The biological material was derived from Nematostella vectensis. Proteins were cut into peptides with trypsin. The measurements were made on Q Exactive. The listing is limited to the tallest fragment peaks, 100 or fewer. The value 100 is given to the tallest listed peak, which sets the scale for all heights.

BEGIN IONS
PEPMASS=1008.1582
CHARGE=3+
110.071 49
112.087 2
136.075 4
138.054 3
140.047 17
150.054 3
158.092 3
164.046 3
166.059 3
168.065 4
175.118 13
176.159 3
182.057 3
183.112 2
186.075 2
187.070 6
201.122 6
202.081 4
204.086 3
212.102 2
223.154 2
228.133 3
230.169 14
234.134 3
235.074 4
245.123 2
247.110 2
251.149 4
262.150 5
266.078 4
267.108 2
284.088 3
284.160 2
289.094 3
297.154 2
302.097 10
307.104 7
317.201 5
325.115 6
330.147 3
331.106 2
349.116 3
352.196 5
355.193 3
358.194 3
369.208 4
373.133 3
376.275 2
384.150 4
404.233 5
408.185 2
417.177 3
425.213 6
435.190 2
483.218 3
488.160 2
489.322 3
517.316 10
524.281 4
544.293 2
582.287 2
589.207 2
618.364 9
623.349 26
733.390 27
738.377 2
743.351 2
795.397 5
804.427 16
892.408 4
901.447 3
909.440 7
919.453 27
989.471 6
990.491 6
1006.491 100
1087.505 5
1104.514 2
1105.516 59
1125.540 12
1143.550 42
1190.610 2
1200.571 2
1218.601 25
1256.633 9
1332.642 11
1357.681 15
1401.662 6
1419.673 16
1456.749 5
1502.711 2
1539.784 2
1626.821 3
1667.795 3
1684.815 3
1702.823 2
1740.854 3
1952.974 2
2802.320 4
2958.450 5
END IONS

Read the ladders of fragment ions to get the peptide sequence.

The precursor sits at m/z 1008.1582 with charge 3+, so the neutral mass is 3021.453 Da.

y ions in order from the C-terminus, measured from water plus a proton (19.018):
y1 175.118: +156.100 = R
y2 262.150: +87.032 = S
y3 425.213: +163.063 = Y
y4 524.281: +99.068 = V
y5 623.349: +99.068 = V
y6 738.377: +115.028 = D
y7 795.397: +57.020 = G
y8 909.440: +114.043 = N
y9 1006.491: +97.051 = P
y10 1143.550: +137.059 = H
y11 1256.633: +113.083 = L/I
y12 1357.681: +101.048 = T
y13 1456.749: +99.068 = V
Going from the last y ion to the whole peptide (MH+): 1565.71 = a gap, not read here

b series from the N-terminal end, starting value H+ (1.007):
b1 317.201: +316.194 = S with the terminal +229.16
b2 404.233: +87.032 = S
b3 517.316: +113.083 = L/I
b4 618.364: +101.048 = T
b5 733.390: +115.026 = D
b6 804.427: +71.037 = A
b7 919.453: +115.026 = D
b8 990.491: +71.038 = A
b9 1105.516: +115.025 = D
b10 1218.601: +113.085 = L/I
b11 1332.642: +114.041 = N
b12 1419.673: +87.031 = S

b 1419.673 plus y 1456.749 differs from the neutral mass plus two protons by 147.05 = M(+15.99)

The peptide comes out as (+229.16)-SSLTDADADINSM(+15.99)VTIHPNGDVVYSR, calculated mass 3021.455 Da. The masses do not tell L from I, so that choice is not read from the ladders.

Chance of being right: 0.99
Fragment matches: 1006.491 y(9), 1105.516 b(9), 110.071 imm(H), 1143.550 y(10), 733.390 b(5), 919.453 b(7), 623.349 y(5), 1218.601 b(10), 804.427 b(6), 1419.673 b(12), 1357.681 y(12), 230.169 whole tag, 175.118 y(1), 1125.540 y(10)-H2O, 1332.642 b(11), 302.097 int(DAD), 517.316 b(3), 618.364 b(4), 1256.633 y(11), 909.440 y(8), 425.213 y(3), 990.491 b(8), 187.070 int(DA), 989.471 y(9)-NH3, 201.122 int(SL), 1401.662 b(12)-H2O, 795.397 y(7), 404.233 b(2), 1456.749 y(13), 1087.505 b(9)-H2O, 317.201 b(1), 352.196 int(TIH), 262.150 y(2), 384.150 int(PNGD), 235.074 int(SM(+15.99)), 202.081 int(NS), 892.408 y(8)-NH3, 136.075 imm(Y), 524.281 y(4), 251.149 int(IH), 1626.821 y(15)-CH4SO, 349.116 int(NSM(+15.99)), 1740.854 y(16)-CH4SO, 901.447 b(7)-H2O, 373.133 int(DADA), 489.322 a(3), 483.218 int(PNGDV), 228.133 int(IN), 158.092 y(1)-NH3, 408.185 y(3)-NH3, 738.377 y(6), 1952.974 b(17)-CH4SO, 223.154 int(IH-CO), 331.106 int(NSM(+15.99)-H2O), 582.287 int(PNGDVV), 112.087 imm(R-NH3), 245.123 y(2)-NH3, 1702.823 b(15)-CH4SO, 1539.784 y(14)-CH4SO, 1502.711 b(13)-CH4SO, 1190.610 a(10), 247.110 int(M(+15.99)V), 183.112 int(SL-H2O), 435.190 int(SM(+15.99)VT), 212.102 int(PN)